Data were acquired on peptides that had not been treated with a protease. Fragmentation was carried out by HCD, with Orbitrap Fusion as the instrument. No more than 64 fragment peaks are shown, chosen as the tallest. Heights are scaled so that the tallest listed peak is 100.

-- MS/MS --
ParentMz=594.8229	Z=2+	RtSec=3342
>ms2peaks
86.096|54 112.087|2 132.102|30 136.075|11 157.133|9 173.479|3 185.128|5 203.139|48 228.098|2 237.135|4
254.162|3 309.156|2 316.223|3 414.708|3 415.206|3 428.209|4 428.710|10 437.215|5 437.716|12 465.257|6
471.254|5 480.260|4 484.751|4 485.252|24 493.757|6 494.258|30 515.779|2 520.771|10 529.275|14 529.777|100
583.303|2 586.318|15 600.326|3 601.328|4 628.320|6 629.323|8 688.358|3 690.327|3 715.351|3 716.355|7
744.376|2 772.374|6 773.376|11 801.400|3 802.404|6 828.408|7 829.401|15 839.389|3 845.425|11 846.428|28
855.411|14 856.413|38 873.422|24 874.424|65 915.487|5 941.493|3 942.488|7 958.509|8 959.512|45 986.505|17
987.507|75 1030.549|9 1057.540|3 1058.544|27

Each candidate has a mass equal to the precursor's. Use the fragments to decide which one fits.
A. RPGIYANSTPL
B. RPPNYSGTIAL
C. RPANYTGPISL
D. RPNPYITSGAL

B (RPPNYSGTIAL). The number of matched b and y ions is 4 for A, 14 for B, 4 for C and 9 for D.

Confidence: 0.98
Peak annotations: 86.096 (imm. L/I); 203.139 (y2); 132.102 (y1); 873.422 (b8); 986.505 (b9); 529.275 (b10²⁺); 855.411 (b8-H2O); 845.425 (a8); 136.075 (imm. Y); 958.509 (a9); 493.757 (b9²⁺); 465.257 (b4); 628.320 (b5); 772.374 (b7); 437.215 (b8²⁺); 185.128 (y2-H2O); 484.751 (b9-H2O²⁺); 428.209 (b8-H2O²⁺); 237.135 (b2-NH3); 1057.540 (b10); 316.223 (y3); 254.162 (b2); 715.351 (b6); 600.326 (a5); 744.376 (a7); 112.087 (imm. R-NH3); 309.156 (int PPN)